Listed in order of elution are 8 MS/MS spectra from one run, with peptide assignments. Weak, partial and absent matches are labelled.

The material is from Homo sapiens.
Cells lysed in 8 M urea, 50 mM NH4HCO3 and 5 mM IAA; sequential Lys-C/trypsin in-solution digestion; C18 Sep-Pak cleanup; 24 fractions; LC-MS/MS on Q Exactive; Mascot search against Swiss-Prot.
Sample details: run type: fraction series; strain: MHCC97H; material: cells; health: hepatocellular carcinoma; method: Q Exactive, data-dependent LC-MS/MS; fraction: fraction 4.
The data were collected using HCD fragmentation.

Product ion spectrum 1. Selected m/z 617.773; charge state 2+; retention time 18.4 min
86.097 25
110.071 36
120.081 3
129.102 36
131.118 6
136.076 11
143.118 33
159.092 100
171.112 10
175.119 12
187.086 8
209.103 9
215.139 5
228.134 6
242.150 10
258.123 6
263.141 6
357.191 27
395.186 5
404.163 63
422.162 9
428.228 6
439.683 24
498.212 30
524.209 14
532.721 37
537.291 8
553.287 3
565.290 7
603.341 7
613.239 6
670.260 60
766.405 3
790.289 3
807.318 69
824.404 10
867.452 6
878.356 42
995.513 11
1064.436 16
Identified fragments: 86.097 (immonium L/I), 110.071 (immonium H), 136.076 (immonium Y), 143.118 (a2), 159.092 (immonium W), 171.112 (b2), 175.119 (y1), 209.103 (AH internal), 258.123 (WA internal), 357.191 (b3), 404.163 (y6^2), 428.228 (b4), 439.683 (y7^2), 498.212 (y3), 524.209 (y8-NH3^2), 532.721 (y8^2), 537.291 (a5), 565.290 (b5), 613.239 (y4), 670.260 (y5), 790.289 (y6-NH3), 807.318 (y6), 878.356 (y7), 1064.436 (y8)
First choice: GIWAHGDYC[+57.0215]R, very strong
Theoretical neutral mass: 1233.5349 Da; Source protein: Acetoacetyl-CoA synthetase (AACS, Q86V21); Order not fixed by the main ion series: G1-I2, Y8-C9

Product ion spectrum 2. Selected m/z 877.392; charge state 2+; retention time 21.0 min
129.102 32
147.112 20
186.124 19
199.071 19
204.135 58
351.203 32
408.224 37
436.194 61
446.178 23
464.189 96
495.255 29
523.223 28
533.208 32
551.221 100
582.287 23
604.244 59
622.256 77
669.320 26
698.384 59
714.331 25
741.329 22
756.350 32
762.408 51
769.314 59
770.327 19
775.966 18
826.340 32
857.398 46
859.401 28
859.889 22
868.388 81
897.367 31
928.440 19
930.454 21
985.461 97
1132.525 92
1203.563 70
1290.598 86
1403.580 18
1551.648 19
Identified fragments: 129.102 (y1-H2O), 147.112 (y1), 186.124 (y2-H2O), 204.135 (y2), 351.203 (y3), 408.224 (y4), 436.194 (a4), 446.178 (b4-H2O), 464.189 (b4), 495.255 (y5), 523.223 (a5), 533.208 (b5-H2O), 551.221 (b5), 582.287 (y6), 604.244 (b6-H2O), 622.256 (b6), 669.320 (y7), 714.331 (y15^2), 756.350 (y8), 826.340 (b8), 857.398 (y9), 868.388 (precursor-H2O^2), 928.440 (y10), 985.461 (y11), 1132.525 (y12), 1203.563 (y13), 1290.598 (y14), 1403.580 (b15)
First choice: [-17.0265]-QQSHSAFGATSSSSGFGK, very strong
Theoretical neutral mass: 1752.7703 Da; Source protein: ATP-dependent RNA helicase DDX42 (DDX42, Q86XP3); Order not fixed by the main ion series: Q1-S3

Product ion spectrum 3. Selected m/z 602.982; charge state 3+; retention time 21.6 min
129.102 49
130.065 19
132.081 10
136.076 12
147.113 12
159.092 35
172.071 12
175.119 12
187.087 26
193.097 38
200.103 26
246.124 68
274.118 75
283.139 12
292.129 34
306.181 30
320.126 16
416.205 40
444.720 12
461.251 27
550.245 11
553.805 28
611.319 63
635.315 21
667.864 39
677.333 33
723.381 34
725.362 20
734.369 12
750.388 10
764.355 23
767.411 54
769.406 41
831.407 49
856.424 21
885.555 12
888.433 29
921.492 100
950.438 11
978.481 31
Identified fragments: 159.092 (immonium W), 175.119 (y1), 200.103 (AQ internal), 246.124 (a2), 274.118 (b2), 461.251 (y9^2), 553.805 (y11^2), 611.319 (y12^2), 667.864 (y13^2), 723.381 (y14-NH3^2), 725.362 (y7), 767.411 (y15^2), 921.492 (y9)
First choice: SWAQLN[+0.9840]GKPVGHEGGLR, strong
Theoretical neutral mass: 1805.9173 Da; Source protein: Protein PRRC2B (PRRC2B, Q5JSZ5); Order not fixed by the main ion series: S1-W2, A3-Q4, G7-K8, P9-V10, G11-L16

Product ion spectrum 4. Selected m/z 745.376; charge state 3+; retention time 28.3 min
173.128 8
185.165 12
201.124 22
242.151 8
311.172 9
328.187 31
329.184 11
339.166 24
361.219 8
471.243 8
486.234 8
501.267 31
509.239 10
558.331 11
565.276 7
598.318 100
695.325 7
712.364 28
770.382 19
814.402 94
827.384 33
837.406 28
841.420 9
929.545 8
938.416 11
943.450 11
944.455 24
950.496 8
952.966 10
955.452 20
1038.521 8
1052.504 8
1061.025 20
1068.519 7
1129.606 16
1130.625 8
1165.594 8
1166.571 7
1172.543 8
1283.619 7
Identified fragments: 173.128 (a2), 201.124 (b2), 242.151 (QL internal), 311.172 (b3-H2O), 329.184 (b3), 501.267 (y4), 509.239 (LEEH internal), 598.318 (y5), 695.325 (y6-NH3), 712.364 (y6), 827.384 (y7), 837.406 (b7), 938.416 (y8-NH3), 944.455 (y16-NH3^2), 950.496 (b8), 952.966 (y16^2), 955.452 (y8), 1068.519 (y9), 1165.594 (b10), 1283.619 (y11)
First choice: LSQLEEHLSQLQDNPPQEK isolated at M+1, strong
Theoretical neutral mass: 2232.1022 Da; Source protein: Nuclear mitotic apparatus protein 1 (NUMA1, Q14980); Order not fixed by the main ion series: L1-S2, L4-H7, S9-Q10, P16-K19

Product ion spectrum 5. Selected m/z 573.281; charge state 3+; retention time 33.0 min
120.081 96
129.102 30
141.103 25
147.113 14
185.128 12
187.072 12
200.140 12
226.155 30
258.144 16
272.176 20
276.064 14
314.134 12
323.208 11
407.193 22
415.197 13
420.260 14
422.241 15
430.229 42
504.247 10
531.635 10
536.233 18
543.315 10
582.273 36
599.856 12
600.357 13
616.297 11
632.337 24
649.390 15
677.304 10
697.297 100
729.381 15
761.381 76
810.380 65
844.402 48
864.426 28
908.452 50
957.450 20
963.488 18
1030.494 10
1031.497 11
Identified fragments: 120.081 (immonium F), 129.102 (y1-H2O), 147.113 (y1), 226.155 (b2), 258.144 (y2-NH3), 276.064 (DC[+57.0215] internal), 323.208 (b3), 407.193 (PPPD internal), 420.260 (b4), 422.241 (y3), 504.247 (PPPPD internal), 536.233 (PPPDE internal), 582.273 (y4), 632.337 (b6), 697.297 (y5), 761.381 (b7), 810.380 (y6), 908.452 (b8), 957.450 (y7)
First choice: KPPPPDEFLDC[+57.0215]FQK, very strong
Theoretical neutral mass: 1716.8181 Da; Source protein: Epidermal growth factor receptor kinase substrate 8 (EPS8, Q12929); Order not fixed by the main ion series: K1-P2, P5-D6, F12-Q13

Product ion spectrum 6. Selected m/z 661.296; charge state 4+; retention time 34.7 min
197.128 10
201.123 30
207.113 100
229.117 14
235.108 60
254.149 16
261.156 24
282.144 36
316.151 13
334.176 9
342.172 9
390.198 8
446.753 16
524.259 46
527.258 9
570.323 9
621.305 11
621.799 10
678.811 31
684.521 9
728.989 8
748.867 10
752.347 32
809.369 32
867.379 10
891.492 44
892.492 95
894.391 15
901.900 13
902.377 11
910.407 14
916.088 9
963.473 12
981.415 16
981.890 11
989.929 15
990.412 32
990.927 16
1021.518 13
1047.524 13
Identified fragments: 201.123 (SI internal), 207.113 (a2), 229.117 (VE internal), 235.108 (b2), 261.156 (y2), 316.151 (VES internal), 334.176 (b3), 390.198 (y3), 527.258 (y4), 621.305 (y10^2), 678.811 (y11^2), 752.347 (y12^2), 809.369 (y13^2), 981.415 (y16-NH3^2), 989.929 (y16^2)
First choice: AYVESIC[+57.0215]SNNFDSFLHETHENK isolated at M+1, strong
Theoretical neutral mass: 2640.1551 Da; Source protein: Zinc finger CCCH-type antiviral protein 1 (ZC3HAV1, Q7Z2W4); Order not fixed by the main ion series: A1-Y2, E4-I6, C7-N9, S13-T18, N21-K22

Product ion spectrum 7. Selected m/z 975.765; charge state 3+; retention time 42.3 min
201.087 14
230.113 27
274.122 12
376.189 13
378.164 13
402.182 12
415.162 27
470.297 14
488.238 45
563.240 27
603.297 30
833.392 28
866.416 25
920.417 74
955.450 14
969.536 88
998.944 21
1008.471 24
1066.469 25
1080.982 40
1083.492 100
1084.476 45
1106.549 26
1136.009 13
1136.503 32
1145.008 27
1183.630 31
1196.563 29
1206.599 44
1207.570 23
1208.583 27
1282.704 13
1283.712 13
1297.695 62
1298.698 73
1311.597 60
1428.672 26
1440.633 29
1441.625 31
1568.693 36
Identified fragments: 201.087 (b2), 402.182 (C[+57.0215]LQ internal), 603.297 (y5), 833.392 (y7), 920.417 (y8), 955.450 (y16^2), 998.944 (y17^2), 1066.469 (y9-NH3), 1083.492 (y9), 1136.009 (y19-NH3^2), 1136.503 (y19-NH3^2 13C), 1196.563 (y10), 1311.597 (y11), 1440.633 (y12), 1441.625 (y12 13C), 1568.693 (y13)
First choice: EAYC[+57.0215]LQYSNNLQEDIYSETSGHFR isolated at M+1, moderate

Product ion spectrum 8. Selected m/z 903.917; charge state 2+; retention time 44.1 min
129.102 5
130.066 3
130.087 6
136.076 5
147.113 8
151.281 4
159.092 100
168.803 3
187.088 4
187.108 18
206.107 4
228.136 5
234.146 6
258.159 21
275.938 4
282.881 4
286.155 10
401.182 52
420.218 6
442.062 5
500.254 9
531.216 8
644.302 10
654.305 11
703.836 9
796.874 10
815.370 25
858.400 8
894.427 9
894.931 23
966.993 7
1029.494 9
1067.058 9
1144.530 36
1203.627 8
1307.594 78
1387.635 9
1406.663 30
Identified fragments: 129.102 (y1-H2O), 130.087 (y1-NH3), 136.076 (immonium Y), 147.113 (y1), 159.092 (immonium W), 187.108 (a2), 234.146 (y2), 258.159 (VW-CO internal), 286.155 (VW internal), 401.182 (b3), 500.254 (b4), 654.305 (y10^2), 703.836 (y11^2), 796.874 (y12^2), 815.370 (y6), 1029.494 (y8), 1144.530 (y9), 1307.594 (y10), 1406.663 (y11)
First choice: DVWVYDTLHEEWSK, very strong
Theoretical neutral mass: 1805.8261 Da; Source protein: Ectoderm-neural cortex protein 1 (ENC1, O14682); Order not fixed by the main ion series: D1-V2, T7-L8, H9-W12